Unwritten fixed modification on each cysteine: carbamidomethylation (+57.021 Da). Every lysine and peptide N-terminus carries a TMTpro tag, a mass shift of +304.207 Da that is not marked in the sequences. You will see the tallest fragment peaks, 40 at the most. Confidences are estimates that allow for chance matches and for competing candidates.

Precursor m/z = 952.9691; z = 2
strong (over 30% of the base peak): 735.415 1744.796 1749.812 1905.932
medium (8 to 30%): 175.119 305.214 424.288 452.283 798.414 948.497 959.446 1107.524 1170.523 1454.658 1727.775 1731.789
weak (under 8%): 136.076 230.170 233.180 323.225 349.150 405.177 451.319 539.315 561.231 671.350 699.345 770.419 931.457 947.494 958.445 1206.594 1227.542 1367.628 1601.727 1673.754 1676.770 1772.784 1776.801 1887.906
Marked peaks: 175.119 [y1+], 735.415 [y6+], 947.494 [y8+], 1107.524 [y9+], 1206.594 [y10+], 452.283 [b1+], 539.315 [b2+], 699.345 [b3+], 798.414 [b4+], 958.445 [b5+], 1170.523 [b7+], 1227.542 [b8+], 424.288 [a1+], 671.350 [a3+], 770.419 [a4+], 349.150 [GYQ internal], 561.231 [PDGYQ internal], 136.076 [Y immonium], 305.214 [cleaved tag]
Putative peptide: FSCVCPDGYQLVR (confidence 99%)
Modifications: only the fixed ones; Theoretical neutral mass: 1903.9245 Da; Precursor mass error: -0.5 ppm; Explained intensity: 37%; Backbone bonds with an ion: 8 of 12; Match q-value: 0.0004; From protein: EGF-containing fibulin-like extracellular matrix protein 1 isoform X1 (EFEMP1, A0A9F5IRI0)

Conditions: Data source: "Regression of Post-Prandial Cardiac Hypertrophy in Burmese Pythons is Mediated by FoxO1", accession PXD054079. Sample: Python bivittatus. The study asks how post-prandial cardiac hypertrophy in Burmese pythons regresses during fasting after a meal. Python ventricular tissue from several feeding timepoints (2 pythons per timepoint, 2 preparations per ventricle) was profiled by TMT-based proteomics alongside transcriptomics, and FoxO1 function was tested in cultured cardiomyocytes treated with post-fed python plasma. Recorded for this sample: material: heart ventricle tissue; mixed: pooled feeding timepoints (TMT multiplex). Digestion of the proteins employed trypsin. The instrument used was Q Exactive HF-X. These are deconvoluted peaks, so an ion of higher charge, the precursor included, can appear at its 1+ m/z.